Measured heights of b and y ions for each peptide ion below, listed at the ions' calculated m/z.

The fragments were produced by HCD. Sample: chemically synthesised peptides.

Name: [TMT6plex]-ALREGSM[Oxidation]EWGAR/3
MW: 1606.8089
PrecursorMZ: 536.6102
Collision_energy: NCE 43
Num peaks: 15
175.119 100 y1+
246.156 7 y2+
285.700 30 b3++
301.207 39 b1+
303.178 42 y3+
350.221 7 b4++
378.732 7 b5++
414.291 33 b2+
422.248 10 b6++
455.198 7 y8++
489.257 67 y4+
495.766 3 b7++
560.287 6 b8++
618.299 22 y5+
681.837 3 b10++

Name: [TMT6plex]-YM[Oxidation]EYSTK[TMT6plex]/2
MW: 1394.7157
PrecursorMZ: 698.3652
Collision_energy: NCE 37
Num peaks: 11
376.276 81 y1+
393.234 100 b1+
477.323 47 y2+
540.269 13 b2+
564.355 75 y3+
669.312 16 b3+
727.419 73 y4+
832.375 14 b4+
856.461 51 y5+
1003.497 10 y6+
1020.455 10 b6+

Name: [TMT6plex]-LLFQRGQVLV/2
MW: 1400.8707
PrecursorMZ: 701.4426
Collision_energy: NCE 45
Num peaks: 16
118.086 3 y1+
231.170 30 y2+
343.254 100 b1+
444.287 10 b5++
456.338 95 b2+
472.798 8 b6++
536.827 19 b7++
586.361 3 b8++
603.407 52 b3+
671.420 5 y6+
731.465 28 b4+
799.478 3 y7+
944.588 9 b6+
946.547 7 y8+
1059.631 10 y9+
1072.646 2 b7+

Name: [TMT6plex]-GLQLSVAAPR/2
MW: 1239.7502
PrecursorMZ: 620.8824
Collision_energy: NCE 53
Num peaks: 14
175.119 42 y1+
272.172 29 y2+
287.192 59 b1+
343.209 8 y3+
400.276 62 b2+
414.246 9 y4+
513.314 5 y5+
528.334 100 b3+
600.346 5 y6+
641.418 36 b4+
713.430 2 y7+
728.450 35 b5+
827.519 4 b6+
898.556 2 b7+

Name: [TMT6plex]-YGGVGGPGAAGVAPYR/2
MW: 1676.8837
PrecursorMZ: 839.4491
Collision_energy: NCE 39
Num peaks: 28
175.119 81 y1+
338.182 7 y2+
393.234 73 b1+
435.235 63 y3+
450.255 42 b2+
506.272 39 y4+
507.276 100 b3+
605.341 10 y5+
606.345 60 b4+
662.362 24 y6+
663.366 48 b5+
720.388 66 b6+
733.399 19 y7+
804.436 8 y8+
817.441 2 b7+
861.458 10 y9+
874.462 28 b8+
945.499 28 b9+
958.510 31 y10+
1015.532 25 y11+
1016.536 27 b10+
1072.553 60 y12+
1073.558 71 b11+
1171.622 12 y13+
1172.626 30 b12+
1228.643 19 y14+
1243.663 22 b13+
1285.665 69 y15+

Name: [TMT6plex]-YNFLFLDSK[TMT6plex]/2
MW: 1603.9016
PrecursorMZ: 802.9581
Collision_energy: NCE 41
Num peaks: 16
376.276 20 y1+
393.234 38 b1+
463.308 100 y2+
507.276 61 b2+
578.335 28 y3+
654.345 60 b3+
691.419 22 y4+
767.429 45 b4+
838.487 28 y5+
914.497 29 b5+
951.571 13 y6+
1027.581 7 b6+
1098.640 6 y7+
1142.608 18 b7+
1212.683 6 y8+
1229.640 2 b8+

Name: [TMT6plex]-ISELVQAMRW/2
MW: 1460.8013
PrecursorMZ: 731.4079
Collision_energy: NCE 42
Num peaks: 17
205.097 4 y1+
343.254 30 b1+
361.198 6 y2+
430.286 11 b2+
492.239 5 y3+
559.329 65 b3+
563.276 6 y4+
629.363 9 b9++
672.413 100 b4+
691.334 8 y5+
771.481 60 b5+
790.403 10 y6+
899.540 37 b6+
903.487 21 y7+
970.577 19 b7+
1032.530 7 y8+
1119.562 69 y9+

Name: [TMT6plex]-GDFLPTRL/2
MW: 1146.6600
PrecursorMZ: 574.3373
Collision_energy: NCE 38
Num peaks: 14
132.102 3 y1+
287.192 6 b1+
288.203 5 y2+
389.251 2 y3+
402.219 77 b2+
486.303 18 y4+
508.790 30 b7++
549.287 64 b3+
599.388 8 y5+
662.371 100 b4+
746.456 47 y6+
759.424 2 b5+
860.472 9 b6+
861.483 8 y7+

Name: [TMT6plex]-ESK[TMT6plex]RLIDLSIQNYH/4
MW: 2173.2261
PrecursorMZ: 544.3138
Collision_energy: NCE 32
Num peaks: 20
156.077 92 y1+
319.140 11 y2+
320.539 3 b4+++
433.183 5 y3+
434.271 74 b7+++
471.966 4 b8+++
500.977 15 b9+++
538.671 26 b10+++
561.242 3 y4+
581.357 67 b11+++
619.372 100 b12+++
650.903 7 b7++
673.726 23 b13+++
707.445 3 b8++
750.961 16 b9++
761.358 3 y6+
807.503 13 b10++
871.532 18 b11++
874.442 7 y7+
928.554 26 b12++

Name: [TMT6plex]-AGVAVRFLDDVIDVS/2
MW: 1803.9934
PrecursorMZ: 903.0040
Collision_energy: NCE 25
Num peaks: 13
205.118 1 y2+
301.207 2 b1+
320.145 1 y3+
457.297 2 b3+
522.332 1 b8++
579.845 20 b9++
637.359 24 b10++
686.893 8 b11++
743.435 21 b12++
800.948 100 b13++
850.483 67 b14++
1158.683 1 b9+
1485.863 1 b12+

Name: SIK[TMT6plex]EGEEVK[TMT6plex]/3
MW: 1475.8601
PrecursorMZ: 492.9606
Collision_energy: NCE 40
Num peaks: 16
201.123 11 b2+
238.176 1 y2++
279.694 2 b3++
376.276 100 y1+
475.344 52 y2+
558.381 24 b3+
604.387 37 y3+
638.879 19 y7++
687.424 8 b4+
733.429 11 y4+
744.445 5 b5+
790.451 14 y5+
873.488 5 b6+
919.493 4 y6+
1002.531 1 b7+
1101.599 1 b8+